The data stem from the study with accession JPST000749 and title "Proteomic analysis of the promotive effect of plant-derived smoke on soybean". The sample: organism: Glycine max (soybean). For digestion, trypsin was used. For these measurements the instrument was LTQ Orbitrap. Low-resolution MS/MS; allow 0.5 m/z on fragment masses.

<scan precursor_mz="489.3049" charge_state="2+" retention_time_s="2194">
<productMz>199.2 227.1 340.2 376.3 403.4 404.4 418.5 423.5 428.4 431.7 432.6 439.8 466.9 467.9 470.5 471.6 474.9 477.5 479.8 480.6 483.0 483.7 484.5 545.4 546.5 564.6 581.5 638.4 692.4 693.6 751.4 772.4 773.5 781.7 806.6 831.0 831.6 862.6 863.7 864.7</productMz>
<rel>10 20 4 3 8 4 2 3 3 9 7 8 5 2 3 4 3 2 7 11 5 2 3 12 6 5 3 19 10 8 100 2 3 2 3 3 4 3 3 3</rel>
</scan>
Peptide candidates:
  LLIQSLYK, likely, 65%
  ILLGYSAIK, unlikely, 15%
More than one sequence is compatible with the scan.
Marked peaks for the first candidate:
m/z 751.4: y(6)
m/z 227.1: b(2)
m/z 638.4: y(5)
m/z 480.6: precursor-18^2
m/z 199.2: a(2)
m/z 831.6: b(7)
m/z 340.2: b(3)
m/z 376.3: y(6)^2